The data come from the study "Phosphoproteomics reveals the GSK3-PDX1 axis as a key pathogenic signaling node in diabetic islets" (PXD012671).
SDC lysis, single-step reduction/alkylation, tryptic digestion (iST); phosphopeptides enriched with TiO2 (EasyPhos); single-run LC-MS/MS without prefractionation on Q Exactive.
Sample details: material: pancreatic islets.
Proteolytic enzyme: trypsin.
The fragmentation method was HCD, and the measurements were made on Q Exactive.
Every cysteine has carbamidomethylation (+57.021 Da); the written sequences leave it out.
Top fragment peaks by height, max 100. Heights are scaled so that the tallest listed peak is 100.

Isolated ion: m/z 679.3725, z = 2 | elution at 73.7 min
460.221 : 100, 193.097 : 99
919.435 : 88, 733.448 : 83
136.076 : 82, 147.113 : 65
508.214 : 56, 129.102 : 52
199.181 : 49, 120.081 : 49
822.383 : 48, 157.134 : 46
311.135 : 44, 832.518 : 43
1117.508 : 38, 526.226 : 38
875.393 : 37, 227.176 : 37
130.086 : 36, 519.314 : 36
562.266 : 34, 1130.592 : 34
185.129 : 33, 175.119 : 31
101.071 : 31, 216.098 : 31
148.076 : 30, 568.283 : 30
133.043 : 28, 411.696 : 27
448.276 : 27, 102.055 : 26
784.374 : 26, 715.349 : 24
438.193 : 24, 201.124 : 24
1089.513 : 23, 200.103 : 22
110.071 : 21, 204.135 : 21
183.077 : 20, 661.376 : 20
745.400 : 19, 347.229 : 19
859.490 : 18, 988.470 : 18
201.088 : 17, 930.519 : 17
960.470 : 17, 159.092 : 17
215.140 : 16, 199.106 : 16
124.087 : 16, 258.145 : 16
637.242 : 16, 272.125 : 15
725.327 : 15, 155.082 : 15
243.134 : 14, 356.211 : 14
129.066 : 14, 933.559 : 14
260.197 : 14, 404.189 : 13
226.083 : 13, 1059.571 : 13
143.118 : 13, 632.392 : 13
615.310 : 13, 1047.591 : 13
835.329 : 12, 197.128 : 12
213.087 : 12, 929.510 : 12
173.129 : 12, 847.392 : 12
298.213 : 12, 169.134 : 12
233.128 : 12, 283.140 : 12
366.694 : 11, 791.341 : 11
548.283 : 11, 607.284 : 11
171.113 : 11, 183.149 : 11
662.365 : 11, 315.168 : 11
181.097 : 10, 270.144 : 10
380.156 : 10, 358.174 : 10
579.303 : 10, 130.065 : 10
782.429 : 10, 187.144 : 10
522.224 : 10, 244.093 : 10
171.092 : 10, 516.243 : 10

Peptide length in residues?
13 residues long.

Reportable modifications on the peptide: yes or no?
Yes, it bears cyclisation to pyroglutamate on the N-terminus.

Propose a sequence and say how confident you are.
(pyro)-QAQNTVTLATSIK (99%)

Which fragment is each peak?
101.071 is imm Q, 129.102 is y1-H2O, 130.086 is y1-NH3, 147.113 is y1, 155.082 is a2, 183.077 is b2, 260.197 is y2, 283.140 is a3, 311.135 is b3, 315.168 is int. NTV, 347.229 is y3, 448.276 is y4, 508.214 is b5-H2O, 519.314 is y5, 526.226 is b5, 607.284 is b6-H2O, 632.392 is y6, 733.448 is y7, 832.518 is y8, 933.559 is y9

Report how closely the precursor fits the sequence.
The calculated m/z is 679.3697, so the error is +4.1 ppm.

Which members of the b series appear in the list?
b2, b3 and b5.

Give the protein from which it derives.
Citramalyl-CoA lyase, mitochondrial (CLYBL, Q8N0X4, Homo sapiens), residues 326 to 338.